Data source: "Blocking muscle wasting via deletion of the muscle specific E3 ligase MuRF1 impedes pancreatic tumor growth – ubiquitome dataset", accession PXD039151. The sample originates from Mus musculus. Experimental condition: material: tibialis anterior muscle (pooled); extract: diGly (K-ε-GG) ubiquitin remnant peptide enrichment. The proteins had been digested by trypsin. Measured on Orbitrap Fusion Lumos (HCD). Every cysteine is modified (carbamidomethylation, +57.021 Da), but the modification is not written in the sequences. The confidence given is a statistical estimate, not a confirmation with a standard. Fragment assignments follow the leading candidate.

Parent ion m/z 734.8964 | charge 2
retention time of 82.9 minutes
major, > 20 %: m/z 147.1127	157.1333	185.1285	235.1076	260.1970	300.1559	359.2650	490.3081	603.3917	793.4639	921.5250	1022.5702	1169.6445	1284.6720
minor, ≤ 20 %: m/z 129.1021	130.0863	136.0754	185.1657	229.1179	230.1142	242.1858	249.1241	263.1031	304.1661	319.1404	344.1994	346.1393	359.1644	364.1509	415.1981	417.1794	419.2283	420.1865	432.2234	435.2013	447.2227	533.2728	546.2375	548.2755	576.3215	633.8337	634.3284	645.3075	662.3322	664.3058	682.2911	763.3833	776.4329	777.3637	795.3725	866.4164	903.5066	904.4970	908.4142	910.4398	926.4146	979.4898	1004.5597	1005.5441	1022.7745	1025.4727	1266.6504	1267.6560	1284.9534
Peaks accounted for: y1 at 147.1127, y2 at 260.1970, y3 at 359.2650, y4 at 490.3081, y5 at 603.3917, y6 at 793.4639, y7 at 921.5250, y8 at 1022.5702, y9 at 1169.6445, y10 at 1284.6720, b2 at 185.1285, b3 at 300.1559, b4 at 447.2227, b5 at 548.2755, b7 at 866.4164, b8 at 979.4898, y1-H2O at 129.1021, y1-NH3 at 130.0863, y2-H2O at 242.1858, y6-NH3 at 776.4329, y7-NH3 at 904.4970, y8-H2O at 1004.5597, y8-NH3 at 1005.5441, y9-H2O 2+ at 576.3215, y10-H2O at 1266.6504, y10-NH3 at 1267.6560, y10-H2O 2+ at 633.8337, y10-NH3 2+ at 634.3284, a2 at 157.1333, a4 at 419.2283, LD internal at 229.1179, TQ internal at 230.1142, DF-CO internal at 235.1076, FT internal at 249.1241, DF internal at 263.1031, W(+3.99)L internal at 304.1661, QW(+3.99) internal at 319.1404, LMV internal at 344.1994, DFT-H2O internal at 346.1393, DFT internal at 364.1509, TQW(+3.99) internal at 420.1865, QW(+3.99)L internal at 432.2234, TQW(+3.99)L internal at 533.2728
Best match: ALDFTQW(+3.99)LMVLK (prob. 90%)
PTMs: oxidation to kynurenine on W7
Formula: C69H109N15O18S
Monoisotopic mass: 1467.7796 Da
Intensity explained: 88%
Source protein: Sarcoplasmic/endoplasmic reticulum calcium ATPase 1 (Atp2a1, Q8R429)
Position in protein: 961-972
Protein's organism: Mus musculus
Precursor neutral mass: 1467.778 Da
Residues the ladder does not order: A1-L2